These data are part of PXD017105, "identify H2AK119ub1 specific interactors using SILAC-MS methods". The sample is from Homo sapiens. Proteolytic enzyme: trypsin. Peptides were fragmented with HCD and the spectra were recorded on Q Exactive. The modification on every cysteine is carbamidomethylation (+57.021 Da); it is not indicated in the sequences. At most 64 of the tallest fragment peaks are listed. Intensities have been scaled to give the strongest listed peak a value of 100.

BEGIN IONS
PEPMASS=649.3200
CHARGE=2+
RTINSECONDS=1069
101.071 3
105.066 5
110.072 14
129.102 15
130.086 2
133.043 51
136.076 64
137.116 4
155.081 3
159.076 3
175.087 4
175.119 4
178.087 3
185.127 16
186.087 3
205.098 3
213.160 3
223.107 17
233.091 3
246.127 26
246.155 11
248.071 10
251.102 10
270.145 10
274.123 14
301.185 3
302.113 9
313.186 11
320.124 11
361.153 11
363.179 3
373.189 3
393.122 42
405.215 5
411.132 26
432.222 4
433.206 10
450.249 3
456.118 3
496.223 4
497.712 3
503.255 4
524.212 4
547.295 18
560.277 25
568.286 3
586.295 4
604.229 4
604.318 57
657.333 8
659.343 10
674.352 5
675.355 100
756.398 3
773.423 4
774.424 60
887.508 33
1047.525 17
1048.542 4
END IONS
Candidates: {"YSCLVAGPHQR(+10.01)": "firm"}
Elemental formula: C49[13C]6H86N14[15N]4O16S | Precursor error: -1.4 ppm | Share of listed intensity explained: 75% | Bonds covered: 9 of 10 | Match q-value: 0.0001 | From protein: DNA-directed RNA polymerase I subunit RPA43 (POLR1F, Q3B726) | Precursor neutral mass: 1296.625 Da | Residues the ladder does not order: Y1-S2
Annotated peaks: 185.127 is y(1)+ +R(+10.01), 313.186 is y(2)+ +Q, 450.249 is y(3)+ +H, 547.295 is y(4)+ +P, 604.318 is y(5)+ +G, 675.355 is y(6)+ +A, 774.424 is y(7)+ +V, 887.508 is y(8)+ +L, 251.102 is b(2)+ +YS, 411.132 is b(3)+ +C, 524.212 is b(4)+ +L, 233.091 is b(2)-H2O+, 393.122 is b(3)-H2O+, 223.107 is a(2)+, 496.223 is a(4)+, 155.081 is internal GP, 213.160 is internal LV, 246.127 is internal CL-CO, 248.071 is internal SC, 274.123 is internal CL, 361.153 is internal SCL, 363.179 is internal PHQ, 373.189 is internal CLV, 101.071 is imm. Q, 110.072 is imm. H, 133.043 is imm. C(cam), 136.076 is imm. Y